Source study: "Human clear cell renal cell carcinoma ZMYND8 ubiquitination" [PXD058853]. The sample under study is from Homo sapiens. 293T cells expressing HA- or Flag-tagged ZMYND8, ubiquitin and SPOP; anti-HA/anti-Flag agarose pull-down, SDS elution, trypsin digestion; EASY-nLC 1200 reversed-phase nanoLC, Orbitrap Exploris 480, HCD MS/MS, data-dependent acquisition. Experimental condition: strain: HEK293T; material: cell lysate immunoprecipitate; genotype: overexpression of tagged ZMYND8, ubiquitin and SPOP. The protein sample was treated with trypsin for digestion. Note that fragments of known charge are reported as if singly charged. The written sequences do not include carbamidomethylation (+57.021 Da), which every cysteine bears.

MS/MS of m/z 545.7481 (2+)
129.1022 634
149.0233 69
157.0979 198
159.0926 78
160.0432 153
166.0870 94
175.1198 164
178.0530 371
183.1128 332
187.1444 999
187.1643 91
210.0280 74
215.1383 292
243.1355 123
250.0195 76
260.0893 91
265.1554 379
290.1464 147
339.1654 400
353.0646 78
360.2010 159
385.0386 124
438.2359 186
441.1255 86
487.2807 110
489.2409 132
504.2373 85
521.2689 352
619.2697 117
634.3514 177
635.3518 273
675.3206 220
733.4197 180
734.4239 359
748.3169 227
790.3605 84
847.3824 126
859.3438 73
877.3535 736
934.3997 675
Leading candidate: GVSGDWEGQR (secure, 99%)
Calculated monoisotopic mass: 1089.4839 Da; Error: -2.1 ppm; Explained intensity: 27%; Cleavages seen: 7 of 9; Organism: Homo sapiens; Termini: one end was not made by the enzyme; Residues whose order the peaks leave open: G1-V2, G8-Q9
Labelled peaks:
mz,ion
175.1198,y_1
360.2010,y_3
489.2409,y_4
675.3206,y_5
790.3605,y_6
847.3824,y_7
934.3997,y_8
157.0979,b_2
129.1022,a_2
260.0893,int. SGD
159.0926,imm(W)